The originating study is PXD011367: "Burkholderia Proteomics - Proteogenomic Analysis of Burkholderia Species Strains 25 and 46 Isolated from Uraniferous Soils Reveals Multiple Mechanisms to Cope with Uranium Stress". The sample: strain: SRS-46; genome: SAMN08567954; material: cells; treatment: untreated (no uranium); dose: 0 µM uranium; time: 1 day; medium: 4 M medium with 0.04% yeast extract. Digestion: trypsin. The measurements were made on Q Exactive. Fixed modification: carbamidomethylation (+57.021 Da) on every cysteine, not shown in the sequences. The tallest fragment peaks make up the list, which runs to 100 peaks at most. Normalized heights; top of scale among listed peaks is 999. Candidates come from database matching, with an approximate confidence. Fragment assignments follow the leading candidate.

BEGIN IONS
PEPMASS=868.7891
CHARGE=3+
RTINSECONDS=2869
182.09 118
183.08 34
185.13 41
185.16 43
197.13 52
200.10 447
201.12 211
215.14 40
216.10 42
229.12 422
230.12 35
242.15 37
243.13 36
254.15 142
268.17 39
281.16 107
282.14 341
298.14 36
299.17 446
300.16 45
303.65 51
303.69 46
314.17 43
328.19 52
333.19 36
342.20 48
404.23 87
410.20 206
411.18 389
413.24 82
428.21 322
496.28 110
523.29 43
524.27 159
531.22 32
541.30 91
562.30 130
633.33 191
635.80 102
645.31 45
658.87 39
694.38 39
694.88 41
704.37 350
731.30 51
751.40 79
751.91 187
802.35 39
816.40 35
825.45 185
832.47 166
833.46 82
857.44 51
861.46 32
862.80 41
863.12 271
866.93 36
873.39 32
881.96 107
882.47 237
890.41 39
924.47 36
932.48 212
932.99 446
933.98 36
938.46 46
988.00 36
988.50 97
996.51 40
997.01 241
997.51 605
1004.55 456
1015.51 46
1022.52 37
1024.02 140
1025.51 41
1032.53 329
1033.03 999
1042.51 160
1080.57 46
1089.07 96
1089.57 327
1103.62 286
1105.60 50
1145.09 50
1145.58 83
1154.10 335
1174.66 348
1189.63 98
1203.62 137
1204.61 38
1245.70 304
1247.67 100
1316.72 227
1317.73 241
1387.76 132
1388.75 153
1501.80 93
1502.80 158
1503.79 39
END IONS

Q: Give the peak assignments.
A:
| m/z | ion |
|---|---|
| 182.09 | b(2)-18 |
| 183.08 | b(2)-17 |
| 185.13 | internal-IA |
| 200.10 | b(2) |
| 201.12 | internal-VE-28 |
| 215.14 | internal-EI-28 |
| 216.10 | internal-TN |
| 229.12 | internal-VE |
| 230.12 | internal-VE isotope |
| 242.15 | internal-AAV |
| 243.13 | internal-EI |
| 281.16 | b(3)-18 |
| 282.14 | b(3)-17 |
| 299.17 | b(3) |
| 300.16 | internal-AVE |
| 314.17 | internal-EIA |
| 333.19 | y(3) |
| 342.20 | internal-VEI |
| 404.23 | y(4) |
| 410.20 | b(4)-18 |
| 411.18 | b(4)-17 |
| 413.24 | internal-AVEI |
| 428.21 | b(4) |
| 523.29 | b(5)-18 |
| 524.27 | b(5)-17 |
| 541.30 | b(5) |
| 562.30 | y(6) |
| 633.33 | y(7) |
| 658.87 | y(15)^2+ |
| 694.38 | y(16)^2+ |
| 694.88 | y(16)^2+ isotope |
| 704.37 | y(8) |
| 751.40 | y(17)^2+ |
| 832.47 | y(9) |
| 862.80 | prec-18^3+ |
| 863.12 | prec-17^3+ |
| 881.96 | y(19)^2+ |
| 932.48 | y(20)^2+ |
| 932.99 | y(20)^2+ isotope |
| 938.46 | b(9)-18 |
| 988.00 | y(21)-18^2+ |
| 988.50 | y(21)-17^2+ |
| 997.01 | y(21)^2+ |
| 1004.55 | y(11) |
| 1024.02 | y(22)-17^2+ |
| 1032.53 | y(22)^2+ |
| 1080.57 | y(23)-17^2+ |
| 1089.07 | y(23)^2+ |
| 1103.62 | y(12) |
| 1145.09 | y(24)-17^2+ |
| 1174.66 | y(13) |
| 1245.70 | y(14) |
| 1316.72 | y(15) |
| 1317.73 | y(15) isotope |
| 1387.76 | y(16) |
| 1388.75 | y(16) isotope |
| 1501.80 | y(17) |
| 1502.80 | y(17) isotope |

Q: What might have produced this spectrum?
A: QAVEIAETNFNAAAAVATKAASAAASR 99%

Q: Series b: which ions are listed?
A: b2, b3, b4 and b5.

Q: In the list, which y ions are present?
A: y3, y4, y6, y7, y8, y9, y11, y12, y13, y14, y15, y16, y17, y19, y20, y21, y22 and y23.